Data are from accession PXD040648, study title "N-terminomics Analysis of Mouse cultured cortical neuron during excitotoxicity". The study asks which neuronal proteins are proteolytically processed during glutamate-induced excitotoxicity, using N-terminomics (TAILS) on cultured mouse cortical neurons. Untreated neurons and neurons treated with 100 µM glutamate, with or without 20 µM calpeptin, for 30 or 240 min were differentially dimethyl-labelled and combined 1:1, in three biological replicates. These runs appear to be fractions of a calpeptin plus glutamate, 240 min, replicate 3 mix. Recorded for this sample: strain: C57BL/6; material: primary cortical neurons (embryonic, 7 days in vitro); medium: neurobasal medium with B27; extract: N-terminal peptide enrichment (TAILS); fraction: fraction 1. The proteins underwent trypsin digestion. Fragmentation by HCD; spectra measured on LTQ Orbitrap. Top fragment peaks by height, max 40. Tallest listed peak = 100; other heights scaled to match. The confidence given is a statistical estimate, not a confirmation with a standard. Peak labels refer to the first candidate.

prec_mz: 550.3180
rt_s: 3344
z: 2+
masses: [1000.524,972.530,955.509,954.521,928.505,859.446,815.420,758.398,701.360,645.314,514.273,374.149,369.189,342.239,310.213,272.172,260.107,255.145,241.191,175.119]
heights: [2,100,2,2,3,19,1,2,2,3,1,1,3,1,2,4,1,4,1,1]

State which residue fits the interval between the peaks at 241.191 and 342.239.
Delta = 101.048; match: threonine (T) (residue mass 101.048).

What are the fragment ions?
175.119 y1, 272.172 y2, 514.273 y4, 645.314 y5, 758.398 y6, 859.446 y7, 972.530 y8, 241.191 b2, 342.239 b3, 255.145 y2-NH3, 369.189 y3-NH3, 954.521 y8-H2O, 955.509 y8-NH3, 260.107 int(MQ), 374.149 int(MQN)

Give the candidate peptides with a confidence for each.
(+28.03)-VITIMQNPR (fairly high)

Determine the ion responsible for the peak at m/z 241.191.
You are looking at b2 at m/z 241.191, which corresponds to the first 2 residues (VI), charge 1+.